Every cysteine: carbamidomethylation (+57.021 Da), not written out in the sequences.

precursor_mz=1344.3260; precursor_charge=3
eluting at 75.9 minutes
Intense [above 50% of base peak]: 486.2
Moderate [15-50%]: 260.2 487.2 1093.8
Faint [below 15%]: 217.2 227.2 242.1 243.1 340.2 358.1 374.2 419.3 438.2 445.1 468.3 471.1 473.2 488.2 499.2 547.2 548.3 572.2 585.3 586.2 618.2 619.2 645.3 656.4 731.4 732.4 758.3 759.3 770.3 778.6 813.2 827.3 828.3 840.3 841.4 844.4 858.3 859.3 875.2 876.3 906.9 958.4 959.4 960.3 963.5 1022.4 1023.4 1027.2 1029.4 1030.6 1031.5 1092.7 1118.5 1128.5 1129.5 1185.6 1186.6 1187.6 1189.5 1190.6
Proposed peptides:
#1 LPFDIGDTYAFGDGLNDLQMIEYVGTGVAMGNAVPELK (90%)
Chemical formula: C181H276N42O58S2; Calculated monoisotopic mass: 4029.9380 Da; Error: +4.5 ppm; Explained intensity: 59%; Cleavages seen: 16 of 37; Observed mass: 4029.956 Da; Residues whose order the peaks leave open: L1-F3, I5-D7, F11-M20, I21-T26, G31-N32, P35-E36, L37-K38
Peak annotations: 242.1 y_2-H2O+, 243.1 y_2-NH3+, 260.2 y_2+, 340.2 b_3-H2O+, 358.1 b_3+, 468.3 y_4-H2O+, 473.2 b_4+, 486.2 y_4+, 487.2 y_4+ isotope, 547.2 b_10++, 585.3 y_5+, 656.4 y_6+, 758.3 b_7+, 827.3 y_8+, 828.3 y_8+ isotope, 841.4 b_8-H2O+, 859.3 b_8+, 958.4 y_9+, 959.4 y_9+ isotope, 1022.4 b_9+, 1023.4 b_9+ isotope, 1029.4 y_10+, 1030.6 y_10+ isotope, 1092.7 b_20++, 1128.5 y_11+, 1185.6 y_12+

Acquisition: Sample: Bacillus subtilis subsp. subtilis NCIB 3610 = ATCC 6051 = DSM 10. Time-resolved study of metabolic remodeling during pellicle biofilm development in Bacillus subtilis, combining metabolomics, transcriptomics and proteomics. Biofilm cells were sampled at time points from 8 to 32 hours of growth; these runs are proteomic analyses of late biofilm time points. Experimental condition: strain: NCIB 3610; material: pellicle biofilm cells; time: 28 h. Digestion was done with trypsin. Ion dissociation was performed by HCD. Fragments were measured at unit resolution, so match them within 0.5 m/z.